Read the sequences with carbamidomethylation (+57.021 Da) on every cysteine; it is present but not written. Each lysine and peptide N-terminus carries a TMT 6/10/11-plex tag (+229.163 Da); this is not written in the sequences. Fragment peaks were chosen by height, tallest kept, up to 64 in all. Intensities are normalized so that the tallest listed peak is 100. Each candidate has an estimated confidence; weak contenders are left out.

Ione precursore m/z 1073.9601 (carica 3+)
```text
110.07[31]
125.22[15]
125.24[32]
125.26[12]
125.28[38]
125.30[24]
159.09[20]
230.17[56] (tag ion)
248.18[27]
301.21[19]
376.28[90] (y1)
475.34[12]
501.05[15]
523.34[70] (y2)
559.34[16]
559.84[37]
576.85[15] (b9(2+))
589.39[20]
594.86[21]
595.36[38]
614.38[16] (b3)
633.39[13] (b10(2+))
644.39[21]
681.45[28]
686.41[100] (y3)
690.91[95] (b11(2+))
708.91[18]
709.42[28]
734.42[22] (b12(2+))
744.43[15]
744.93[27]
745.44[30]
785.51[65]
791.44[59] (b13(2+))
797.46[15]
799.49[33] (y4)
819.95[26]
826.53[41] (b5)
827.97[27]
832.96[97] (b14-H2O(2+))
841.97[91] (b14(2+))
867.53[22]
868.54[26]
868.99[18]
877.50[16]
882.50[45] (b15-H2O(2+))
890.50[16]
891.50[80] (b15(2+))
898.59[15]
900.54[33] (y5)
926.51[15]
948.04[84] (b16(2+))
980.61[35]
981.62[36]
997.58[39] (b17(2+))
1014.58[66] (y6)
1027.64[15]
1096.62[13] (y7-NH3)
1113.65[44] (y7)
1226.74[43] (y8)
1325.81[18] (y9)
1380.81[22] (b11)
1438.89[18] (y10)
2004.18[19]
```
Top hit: IRDVLPTGALDSNTVLVLVNTIYFK [99%]
Precursor error: -3.1 ppm
Protein match: Serpin peptidase inhibitor, clade C (antithrombin), member 1 (serpinc1, A0A8C4YVJ7)
Protein positions: 218-242

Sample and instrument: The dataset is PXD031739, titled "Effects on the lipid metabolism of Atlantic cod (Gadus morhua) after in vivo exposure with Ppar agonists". Taxon: Gadus morhua. Experimental condition: material: liver. Digested with trypsin. The peptide ions were fragmented by HCD; the mass spectrometer was Q Exactive.